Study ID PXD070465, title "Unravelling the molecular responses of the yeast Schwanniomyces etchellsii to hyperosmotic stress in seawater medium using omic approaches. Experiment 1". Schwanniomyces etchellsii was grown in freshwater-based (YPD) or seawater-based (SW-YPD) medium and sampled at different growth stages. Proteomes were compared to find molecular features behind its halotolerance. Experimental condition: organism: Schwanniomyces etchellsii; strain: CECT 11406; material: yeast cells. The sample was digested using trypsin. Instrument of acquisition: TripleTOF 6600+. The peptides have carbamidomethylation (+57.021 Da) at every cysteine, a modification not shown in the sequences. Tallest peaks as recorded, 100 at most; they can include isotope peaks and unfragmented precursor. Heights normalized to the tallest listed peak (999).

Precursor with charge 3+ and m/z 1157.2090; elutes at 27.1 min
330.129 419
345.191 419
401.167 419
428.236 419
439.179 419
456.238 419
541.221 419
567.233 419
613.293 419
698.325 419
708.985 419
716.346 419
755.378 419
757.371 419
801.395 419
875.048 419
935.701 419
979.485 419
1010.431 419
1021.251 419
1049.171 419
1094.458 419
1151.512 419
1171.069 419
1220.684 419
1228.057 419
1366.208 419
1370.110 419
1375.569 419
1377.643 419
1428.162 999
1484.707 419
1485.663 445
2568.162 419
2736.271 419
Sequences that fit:
1) AAEETITWLDDNQTATEEEFTDKQKELEGK, 0.60
2) none of these, 0.40
Measured neutral mass: 3468.605 Da
Fragment ions: 1228.057 = y21 2+, 1377.643 = y23 2+, 1428.162 = y24 2+, 1484.707 = y25 2+, 401.167 = b4, 716.346 = b7, 2736.271 = y23-H2O, 330.129 = int(AEE)